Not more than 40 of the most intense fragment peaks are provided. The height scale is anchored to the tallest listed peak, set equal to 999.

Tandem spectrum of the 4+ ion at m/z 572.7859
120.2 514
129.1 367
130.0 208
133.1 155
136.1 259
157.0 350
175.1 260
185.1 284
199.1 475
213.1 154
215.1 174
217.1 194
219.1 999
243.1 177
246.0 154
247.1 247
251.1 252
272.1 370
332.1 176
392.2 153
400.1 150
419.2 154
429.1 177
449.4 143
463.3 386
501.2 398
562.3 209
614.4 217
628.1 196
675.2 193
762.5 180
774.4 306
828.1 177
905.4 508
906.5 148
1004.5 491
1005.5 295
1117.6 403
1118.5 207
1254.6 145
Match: FVPSDEMDLHLVMC[Carbamidomethyl]LTKPR
ID confidence: 99%
Close rivals: none
Theoretical neutral mass: 2287.1163 Da
Error: -0.8 ppm
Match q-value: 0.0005
From protein: RING-type E3 ubiquitin transferase (Znrf2, A0ABK0LSC4)
Species: Rattus norvegicus
Identified fragments: 120.2: immonium F, 157.0: y1-H2O, 175.1: y1, 219.1: a2, 247.1: b2, 251.1: y4²⁺, 272.1: y2, 400.1: y3, 419.2: y10³⁺, 501.2: y4, 614.4: y5, 628.1: y10²⁺, 675.2: b6, 774.4: y6, 905.4: y7, 906.5: y7 isotope, 1004.5: y8, 1005.5: y8 isotope, 1117.6: y9, 1118.5: y9 isotope, 1254.6: y10

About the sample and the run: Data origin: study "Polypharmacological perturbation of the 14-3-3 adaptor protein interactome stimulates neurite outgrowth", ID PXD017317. The sample material stems from Rattus norvegicus. The sample: material: cortical neuron lysate; time: 7 days in vitro; extract: GST-14-3-3 epsilon pull-down. Digestion was done with trypsin. The instrument was Orbitrap Fusion. Fragment m/z values are accurate only to about 0.5.